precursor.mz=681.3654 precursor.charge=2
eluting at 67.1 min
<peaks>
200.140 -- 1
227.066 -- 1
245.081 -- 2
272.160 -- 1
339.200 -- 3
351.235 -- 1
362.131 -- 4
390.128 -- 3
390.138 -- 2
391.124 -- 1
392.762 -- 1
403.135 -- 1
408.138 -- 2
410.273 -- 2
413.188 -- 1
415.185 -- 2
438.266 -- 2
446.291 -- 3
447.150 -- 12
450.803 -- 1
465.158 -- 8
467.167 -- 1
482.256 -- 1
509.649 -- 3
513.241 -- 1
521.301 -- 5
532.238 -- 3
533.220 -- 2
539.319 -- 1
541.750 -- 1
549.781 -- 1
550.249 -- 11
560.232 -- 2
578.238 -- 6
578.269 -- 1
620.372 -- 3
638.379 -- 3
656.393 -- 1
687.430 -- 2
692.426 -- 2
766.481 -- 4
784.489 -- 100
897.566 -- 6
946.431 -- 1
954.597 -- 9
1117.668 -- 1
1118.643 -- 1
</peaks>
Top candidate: EDYGIPGALVTVK
Confidence in the match: 99%
Monoisotopic mass: 1360.7238 Da; Error: -5.6 ppm; Backbone bonds with an ion: 6 of 12; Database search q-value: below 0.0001; Species: Bos taurus; Observed mass: 1360.716 Da; Residues whose order the peaks leave open: E1-D2, G7-L9, V10-K13
Labelled peaks: 446.291 -> y4, 687.430 -> y7 +GAL, 784.489 -> y8 +P, 897.566 -> y9 +I, 954.597 -> y10 +G, 1117.668 -> y11 +Y, 245.081 -> b2 +ED, 408.138 -> b3 +Y, 465.158 -> b4 +G, 578.238 -> b5 +I, 766.481 -> y8-H2O, 227.066 -> b2-H2O, 390.128 -> b3-H2O, 447.150 -> b4-H2O, 560.232 -> b5-H2O, 550.249 -> a5, 339.200 -> internal-IPGA, 438.266 -> internal-PGALV, 539.319 -> internal-PGALVT

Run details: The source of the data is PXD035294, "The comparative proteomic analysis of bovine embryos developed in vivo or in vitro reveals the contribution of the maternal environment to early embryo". Source species: Bos taurus. Digestion enzyme: trypsin. The instrument in this experiment was timsTOF.